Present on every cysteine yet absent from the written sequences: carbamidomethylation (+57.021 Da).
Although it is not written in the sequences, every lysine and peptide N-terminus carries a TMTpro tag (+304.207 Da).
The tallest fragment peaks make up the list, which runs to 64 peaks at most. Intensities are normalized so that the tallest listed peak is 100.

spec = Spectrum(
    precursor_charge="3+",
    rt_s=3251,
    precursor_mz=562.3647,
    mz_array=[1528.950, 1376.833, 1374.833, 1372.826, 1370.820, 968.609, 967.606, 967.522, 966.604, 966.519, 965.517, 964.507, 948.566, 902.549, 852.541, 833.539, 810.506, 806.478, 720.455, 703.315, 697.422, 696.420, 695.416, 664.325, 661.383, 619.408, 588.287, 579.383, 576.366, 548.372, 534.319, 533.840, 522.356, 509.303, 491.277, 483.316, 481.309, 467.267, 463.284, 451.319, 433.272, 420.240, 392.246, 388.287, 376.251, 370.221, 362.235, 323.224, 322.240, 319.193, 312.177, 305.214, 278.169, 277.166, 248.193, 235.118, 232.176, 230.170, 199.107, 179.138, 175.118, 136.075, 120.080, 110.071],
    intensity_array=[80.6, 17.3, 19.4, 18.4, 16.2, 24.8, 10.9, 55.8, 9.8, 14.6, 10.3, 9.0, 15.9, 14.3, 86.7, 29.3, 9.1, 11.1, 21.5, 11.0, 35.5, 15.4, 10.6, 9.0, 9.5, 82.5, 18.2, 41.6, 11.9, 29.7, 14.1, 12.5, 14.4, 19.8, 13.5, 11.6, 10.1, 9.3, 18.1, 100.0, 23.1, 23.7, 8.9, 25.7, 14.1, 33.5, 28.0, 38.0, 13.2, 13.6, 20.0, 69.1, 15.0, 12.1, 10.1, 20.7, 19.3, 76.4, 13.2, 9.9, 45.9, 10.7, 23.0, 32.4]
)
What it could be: {"KN(deam)ITPAK": 0.99}
Modified residues: deamidation on N2
Calculated mass: 1684.0705 Da
Mass error: +1.1 ppm
Explained intensity: 28%
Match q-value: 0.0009
Annotated peaks: y1 451.319, y2 522.356, y3 619.408, y4 720.455, y5 833.539, y6 948.566, b2 852.541, b3(2+) 483.316, b4(2+) 533.840, intact tag 305.214

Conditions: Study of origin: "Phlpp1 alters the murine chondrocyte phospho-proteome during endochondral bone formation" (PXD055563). Source species: Mus musculus. Experimental condition: material: chondrocytes; extract: total protein (unenriched); fraction: 02. Digestion of the proteins employed trypsin. Mass spectrometer used: Orbitrap Fusion Lumos.